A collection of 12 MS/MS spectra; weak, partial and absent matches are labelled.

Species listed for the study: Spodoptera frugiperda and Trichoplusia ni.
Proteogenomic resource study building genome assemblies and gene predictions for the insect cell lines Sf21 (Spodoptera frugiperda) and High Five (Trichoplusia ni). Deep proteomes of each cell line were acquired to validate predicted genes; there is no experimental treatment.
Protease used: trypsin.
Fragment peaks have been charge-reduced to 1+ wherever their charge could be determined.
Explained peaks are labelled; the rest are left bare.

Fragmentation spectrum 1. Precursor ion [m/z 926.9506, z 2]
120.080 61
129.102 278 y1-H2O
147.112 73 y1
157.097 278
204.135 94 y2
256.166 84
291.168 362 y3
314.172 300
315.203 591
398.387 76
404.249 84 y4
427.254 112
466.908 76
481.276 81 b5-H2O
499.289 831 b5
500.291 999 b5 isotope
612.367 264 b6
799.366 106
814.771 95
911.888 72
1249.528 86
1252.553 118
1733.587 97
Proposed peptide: KIADAIM(+15.99)QAC(+57.02)DDVISGK via the M+2 peak (0.70); alternatively KIADAIM(+15.99)Q(+0.98)AC(+57.02)DDVISGK via the M+1 peak (0.20)

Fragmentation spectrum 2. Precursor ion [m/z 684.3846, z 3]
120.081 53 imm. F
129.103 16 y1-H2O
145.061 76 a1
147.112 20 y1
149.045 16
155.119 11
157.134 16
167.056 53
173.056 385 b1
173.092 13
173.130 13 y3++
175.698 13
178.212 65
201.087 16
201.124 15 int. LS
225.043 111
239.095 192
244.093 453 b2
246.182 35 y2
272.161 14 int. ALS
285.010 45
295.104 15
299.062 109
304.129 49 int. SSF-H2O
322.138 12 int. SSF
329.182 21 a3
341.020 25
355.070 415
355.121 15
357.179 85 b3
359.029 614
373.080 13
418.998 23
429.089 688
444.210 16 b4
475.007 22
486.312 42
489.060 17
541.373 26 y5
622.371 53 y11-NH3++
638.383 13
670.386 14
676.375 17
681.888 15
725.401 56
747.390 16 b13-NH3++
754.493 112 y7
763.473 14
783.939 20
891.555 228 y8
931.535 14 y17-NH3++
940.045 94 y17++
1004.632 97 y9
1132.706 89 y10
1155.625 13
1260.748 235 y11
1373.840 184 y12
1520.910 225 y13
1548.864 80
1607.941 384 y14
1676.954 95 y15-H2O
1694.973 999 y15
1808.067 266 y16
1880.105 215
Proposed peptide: (+43.01)-EALSSFIQQIHGRPVVVK (0.90)

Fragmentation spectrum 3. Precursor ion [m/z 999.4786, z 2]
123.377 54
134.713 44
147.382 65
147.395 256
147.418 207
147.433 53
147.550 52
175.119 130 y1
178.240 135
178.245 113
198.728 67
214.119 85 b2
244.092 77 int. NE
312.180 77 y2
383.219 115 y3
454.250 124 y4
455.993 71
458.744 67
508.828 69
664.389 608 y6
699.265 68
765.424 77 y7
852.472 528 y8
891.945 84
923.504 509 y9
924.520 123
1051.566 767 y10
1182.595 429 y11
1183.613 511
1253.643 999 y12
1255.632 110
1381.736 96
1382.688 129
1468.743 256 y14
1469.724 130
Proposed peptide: VNEGESQAMQASTPLAAHR via the M+1 peak (0.95)

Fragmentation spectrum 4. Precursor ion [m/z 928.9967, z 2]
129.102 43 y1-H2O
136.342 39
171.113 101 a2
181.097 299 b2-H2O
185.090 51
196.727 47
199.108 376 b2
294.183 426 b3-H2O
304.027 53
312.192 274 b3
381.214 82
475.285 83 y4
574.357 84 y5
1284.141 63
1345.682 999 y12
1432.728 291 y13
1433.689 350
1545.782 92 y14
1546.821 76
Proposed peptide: PTILSPESEISEVQSIK (0.90)

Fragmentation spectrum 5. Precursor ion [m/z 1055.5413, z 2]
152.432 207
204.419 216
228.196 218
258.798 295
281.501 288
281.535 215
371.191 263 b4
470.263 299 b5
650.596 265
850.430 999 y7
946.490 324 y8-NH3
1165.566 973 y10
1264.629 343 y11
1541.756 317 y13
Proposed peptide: LAADVVNYVN(+0.98)SLPEYSNIK (0.85)

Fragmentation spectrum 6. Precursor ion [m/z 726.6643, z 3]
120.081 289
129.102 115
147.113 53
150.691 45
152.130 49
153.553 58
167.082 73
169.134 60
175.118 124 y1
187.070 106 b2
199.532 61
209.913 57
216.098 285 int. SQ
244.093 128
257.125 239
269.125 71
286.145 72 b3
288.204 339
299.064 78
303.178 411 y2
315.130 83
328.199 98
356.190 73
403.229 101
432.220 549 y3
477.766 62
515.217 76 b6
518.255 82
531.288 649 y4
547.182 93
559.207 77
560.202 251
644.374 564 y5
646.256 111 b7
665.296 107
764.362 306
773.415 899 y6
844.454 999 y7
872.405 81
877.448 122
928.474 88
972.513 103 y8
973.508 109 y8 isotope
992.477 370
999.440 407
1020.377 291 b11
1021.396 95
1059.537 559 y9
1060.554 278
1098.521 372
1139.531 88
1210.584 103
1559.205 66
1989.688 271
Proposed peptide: ADVN(+0.98)GGMADMGVSQAELVEQR (0.90)

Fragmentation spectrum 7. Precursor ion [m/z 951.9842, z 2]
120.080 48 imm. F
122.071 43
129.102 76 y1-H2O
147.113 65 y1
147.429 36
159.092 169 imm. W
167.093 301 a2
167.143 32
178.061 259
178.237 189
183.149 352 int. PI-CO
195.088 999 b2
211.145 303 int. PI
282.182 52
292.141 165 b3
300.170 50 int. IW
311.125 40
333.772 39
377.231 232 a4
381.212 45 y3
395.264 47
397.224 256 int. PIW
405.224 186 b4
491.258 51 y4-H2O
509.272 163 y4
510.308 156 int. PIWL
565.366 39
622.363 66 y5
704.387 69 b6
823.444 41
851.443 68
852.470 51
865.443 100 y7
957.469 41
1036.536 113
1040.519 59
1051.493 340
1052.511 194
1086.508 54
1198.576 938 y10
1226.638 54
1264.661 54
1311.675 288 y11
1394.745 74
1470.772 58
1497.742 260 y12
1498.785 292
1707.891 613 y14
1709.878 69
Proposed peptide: GHPIWLFGENELQSFK via the M+1 peak (0.99)

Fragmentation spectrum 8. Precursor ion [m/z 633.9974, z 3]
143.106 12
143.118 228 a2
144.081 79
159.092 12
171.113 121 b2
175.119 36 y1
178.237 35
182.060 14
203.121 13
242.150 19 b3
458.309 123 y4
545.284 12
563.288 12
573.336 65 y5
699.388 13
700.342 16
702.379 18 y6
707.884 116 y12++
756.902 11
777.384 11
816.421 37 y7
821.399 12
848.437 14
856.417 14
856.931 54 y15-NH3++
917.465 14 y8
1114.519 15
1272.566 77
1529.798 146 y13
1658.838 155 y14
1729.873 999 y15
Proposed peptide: AVAEDLRDLTNEN(+0.98)GLLR (0.99)

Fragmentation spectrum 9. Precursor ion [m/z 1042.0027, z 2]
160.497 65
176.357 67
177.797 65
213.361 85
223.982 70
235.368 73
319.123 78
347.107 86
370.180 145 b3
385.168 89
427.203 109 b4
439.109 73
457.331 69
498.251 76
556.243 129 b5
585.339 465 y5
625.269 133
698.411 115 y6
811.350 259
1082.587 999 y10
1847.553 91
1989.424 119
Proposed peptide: C(+39.99)LIGEC(+57.02)WVPTADLPNVQK (0.40)

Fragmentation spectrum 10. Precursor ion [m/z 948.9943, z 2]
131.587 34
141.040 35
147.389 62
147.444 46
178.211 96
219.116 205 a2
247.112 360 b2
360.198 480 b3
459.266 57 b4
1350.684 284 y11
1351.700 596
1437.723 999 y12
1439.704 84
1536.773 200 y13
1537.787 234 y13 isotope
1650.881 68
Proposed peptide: M(+15.99)VLVSPTSDEYELLRK via the M+1 peak (0.90)

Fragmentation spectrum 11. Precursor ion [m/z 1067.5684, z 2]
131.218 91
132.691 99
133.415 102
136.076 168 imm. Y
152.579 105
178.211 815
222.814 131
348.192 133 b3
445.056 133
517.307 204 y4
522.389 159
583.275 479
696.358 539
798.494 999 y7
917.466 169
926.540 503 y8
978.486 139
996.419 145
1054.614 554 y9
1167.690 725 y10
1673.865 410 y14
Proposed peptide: ALYLNDNYLQQPAIQTIR (0.90)

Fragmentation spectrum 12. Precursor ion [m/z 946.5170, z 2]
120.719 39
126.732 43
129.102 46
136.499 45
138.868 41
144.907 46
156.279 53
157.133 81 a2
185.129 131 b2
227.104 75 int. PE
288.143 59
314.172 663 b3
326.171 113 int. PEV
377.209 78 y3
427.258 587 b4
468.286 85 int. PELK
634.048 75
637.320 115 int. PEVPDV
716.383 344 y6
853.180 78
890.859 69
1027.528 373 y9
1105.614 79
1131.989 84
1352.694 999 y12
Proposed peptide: LAELIPEVPDVPELKTE (0.90)